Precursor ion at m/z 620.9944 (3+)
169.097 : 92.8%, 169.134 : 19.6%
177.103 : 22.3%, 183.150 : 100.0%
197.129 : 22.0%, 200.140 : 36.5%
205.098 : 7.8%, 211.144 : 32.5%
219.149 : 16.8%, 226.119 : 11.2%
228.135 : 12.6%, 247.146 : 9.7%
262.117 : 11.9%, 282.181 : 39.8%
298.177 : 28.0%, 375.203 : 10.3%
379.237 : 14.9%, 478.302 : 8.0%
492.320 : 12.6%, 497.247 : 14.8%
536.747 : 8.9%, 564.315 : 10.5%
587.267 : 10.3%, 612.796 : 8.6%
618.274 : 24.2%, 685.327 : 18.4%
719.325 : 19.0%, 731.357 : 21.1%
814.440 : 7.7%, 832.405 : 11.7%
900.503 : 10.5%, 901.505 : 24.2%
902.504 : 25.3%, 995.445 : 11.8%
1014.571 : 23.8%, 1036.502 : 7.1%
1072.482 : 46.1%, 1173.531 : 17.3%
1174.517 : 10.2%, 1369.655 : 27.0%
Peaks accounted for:
y4 497.247
y6 +PH 731.357
y9 +PDE 1072.482
y9^2 536.747
y10 +T 1173.531
y10^2 587.267
y12 +PV 1369.655
y12^2 685.327
b2 +PI 211.144
b4 +PA 379.237
b5 +L 492.320
y2-H2O 228.135
a2 183.150
int(IPA) 282.181
int(PVT) 298.177
int(PALPV) 478.302
Likeliest peptide: PIPALPVTPDEPHHNNI
Match confidence: high, 90%
Alternatives: none in contention
Modified residues: none | Formula: C84H129N23O25 | Theoretical neutral mass: 1859.9530 Da | Precursor error: +4.5 ppm | Bond coverage: 7 of 16 | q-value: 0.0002 | Observed mass: 1859.961 Da | Order not shown by the fragments: P1-I2, P3-A4, P6-V7, P9-E11, P12-H13, H14-I17

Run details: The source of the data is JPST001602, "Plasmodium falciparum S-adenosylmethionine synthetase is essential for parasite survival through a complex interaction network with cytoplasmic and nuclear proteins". Sample conditions: organism: Plasmodium falciparum; strain: NF54; extract: streptavidin pull-down of biotinylated proteins; method: nanoLC-MS/MS Orbitrap Exploris 480 DDA positive mode. Proteolysis: trypsin. Fragmentation mode: HCD.